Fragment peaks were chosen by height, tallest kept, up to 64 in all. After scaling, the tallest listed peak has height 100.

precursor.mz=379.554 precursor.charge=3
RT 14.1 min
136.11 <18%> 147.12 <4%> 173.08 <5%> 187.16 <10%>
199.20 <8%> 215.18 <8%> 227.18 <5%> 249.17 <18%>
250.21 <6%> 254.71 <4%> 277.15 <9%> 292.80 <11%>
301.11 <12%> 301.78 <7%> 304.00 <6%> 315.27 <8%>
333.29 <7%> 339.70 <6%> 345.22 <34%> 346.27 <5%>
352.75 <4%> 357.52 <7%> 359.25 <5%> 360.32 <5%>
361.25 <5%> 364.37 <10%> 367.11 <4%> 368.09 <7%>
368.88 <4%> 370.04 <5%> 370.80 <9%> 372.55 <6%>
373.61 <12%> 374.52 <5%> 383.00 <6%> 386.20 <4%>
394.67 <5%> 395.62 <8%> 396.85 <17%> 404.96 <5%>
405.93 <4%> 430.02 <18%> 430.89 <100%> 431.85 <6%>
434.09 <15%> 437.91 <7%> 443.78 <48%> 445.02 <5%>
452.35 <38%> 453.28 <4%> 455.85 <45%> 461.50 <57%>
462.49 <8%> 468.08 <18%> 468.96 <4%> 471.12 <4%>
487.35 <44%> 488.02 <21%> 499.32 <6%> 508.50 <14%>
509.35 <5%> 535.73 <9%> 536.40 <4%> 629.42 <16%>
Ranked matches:
#1 YLRPVYPTK, 0.99
Modified residues: none; Share of listed intensity explained: 33%; Protein's organism: Equus caballus; Residues the ladder does not order: R3-V5, P7-T8
Peaks accounted for:
136.11 immonium Y
147.12 y1
249.17 a2
277.15 b2
345.22 y3
373.61 precursor-H2O+++
396.85 b6++
430.89 y7++
487.35 y8++
629.42 b5

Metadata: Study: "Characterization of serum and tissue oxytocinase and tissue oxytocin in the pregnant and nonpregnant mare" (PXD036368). Sample species: Equus caballus. Cleavage enzyme: trypsin. The spectra were recorded on Orbitrap Fusion. Fragment m/z values are accurate only to about 0.5.